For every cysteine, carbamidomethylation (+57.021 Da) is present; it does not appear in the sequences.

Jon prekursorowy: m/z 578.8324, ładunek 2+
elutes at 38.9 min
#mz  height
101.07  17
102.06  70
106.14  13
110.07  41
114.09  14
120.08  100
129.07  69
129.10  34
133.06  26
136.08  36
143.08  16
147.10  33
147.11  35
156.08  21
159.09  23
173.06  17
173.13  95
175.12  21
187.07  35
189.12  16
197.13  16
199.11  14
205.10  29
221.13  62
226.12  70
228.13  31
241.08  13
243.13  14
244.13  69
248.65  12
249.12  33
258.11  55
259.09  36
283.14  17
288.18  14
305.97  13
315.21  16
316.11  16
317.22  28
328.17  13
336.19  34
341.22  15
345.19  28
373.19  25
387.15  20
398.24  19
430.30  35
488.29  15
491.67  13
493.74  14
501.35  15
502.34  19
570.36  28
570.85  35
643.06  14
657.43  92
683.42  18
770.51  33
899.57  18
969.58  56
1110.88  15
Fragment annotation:
101.07: a2
102.06: imm. E
129.07: b2
129.10: y1-H2O
147.11: y1
228.13: int. GVA
258.11: b3
316.11: int. GEE
317.22: y3
341.22: int. IGVA
387.15: b4
430.30: y4
501.35: y5
657.43: y7
770.51: y8
Possible peptides:
#1 AGEEIGVALGIK (near certain)
Theoretical neutral mass: 1155.6499 Da
Mass error: +0.3 ppm
Backbone bonds with an ion: 8 of 11
Residues the ladder does not order: A1-G2, G6-V7, G10-I11

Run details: enzyme=trypsin. MS2 spectra: HCD, acquired on Q Exactive HF.